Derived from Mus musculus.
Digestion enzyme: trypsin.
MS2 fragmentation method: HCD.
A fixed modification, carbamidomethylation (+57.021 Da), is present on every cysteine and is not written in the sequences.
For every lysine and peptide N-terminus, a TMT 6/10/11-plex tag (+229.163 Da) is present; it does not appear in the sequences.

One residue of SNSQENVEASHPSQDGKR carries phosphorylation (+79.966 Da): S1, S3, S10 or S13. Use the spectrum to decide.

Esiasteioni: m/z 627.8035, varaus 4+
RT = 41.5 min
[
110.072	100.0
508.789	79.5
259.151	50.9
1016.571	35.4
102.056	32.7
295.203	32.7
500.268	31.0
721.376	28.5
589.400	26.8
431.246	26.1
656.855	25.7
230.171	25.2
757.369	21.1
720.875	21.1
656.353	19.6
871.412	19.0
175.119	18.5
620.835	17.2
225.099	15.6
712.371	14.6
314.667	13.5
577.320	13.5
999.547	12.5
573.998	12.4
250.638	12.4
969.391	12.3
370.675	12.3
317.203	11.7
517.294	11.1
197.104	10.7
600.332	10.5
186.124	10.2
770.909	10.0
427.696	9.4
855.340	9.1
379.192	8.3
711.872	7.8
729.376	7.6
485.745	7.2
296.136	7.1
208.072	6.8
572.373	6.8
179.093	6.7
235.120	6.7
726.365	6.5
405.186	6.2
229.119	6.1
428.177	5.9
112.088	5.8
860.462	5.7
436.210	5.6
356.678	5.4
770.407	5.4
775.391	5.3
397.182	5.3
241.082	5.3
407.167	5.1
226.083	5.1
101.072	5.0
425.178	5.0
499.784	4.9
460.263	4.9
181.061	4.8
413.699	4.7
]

Compatible with b1 at 317.203 and b2 at 431.246: S3. Not compatible: S1. Ion(s) y9 2+ at 620.835, y10 2+ at 656.353 and y11 2+ at 720.875: match for S3, no match for S10. On the basis of y7 2+ at 508.789, y11 2+ at 720.875 and y7 at 1016.571, the site that fits is S3, not S13. With the modification at S3, the peptide reads SNS(ph)QENVEASHPSQDGKR.

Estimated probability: 98%
Assigned peaks: [(101.072, "Q immonium"), (102.056, "E immonium"), (110.072, "H immonium"), (112.088, "R-NH3 immonium"), (175.119, "y1"), (197.104, "int. SH-CO"), (225.099, "int. SH"), (229.119, "int. VE"), (230.171, "tag ion"), (235.120, "int. HP"), (295.203, "y3 2+"), (296.136, "int. ASH"), (317.203, "b1"), (425.178, "int. EASH"), (428.177, "int. PSQD"), (431.246, "b2"), (460.263, "y6 2+"), (499.784, "y7-H2O 2+"), (500.268, "b3-H3PO4"), (508.789, "y7 2+"), (572.373, "y3-NH3"), (577.320, "y8 2+"), (589.400, "y3"), (620.835, "y9 2+"), (656.353, "y10 2+"), (656.855, "y10 2+ isotope"), (711.872, "y11-H2O 2+"), (720.875, "y11 2+"), (721.376, "y11 2+ isotope"), (757.369, "b5-H3PO4"), (770.407, "y12 2+"), (770.909, "y12 2+ isotope"), (855.340, "b5"), (871.412, "b6-H3PO4"), (969.391, "b6"), (999.547, "y7-NH3"), (1016.571, "y7")]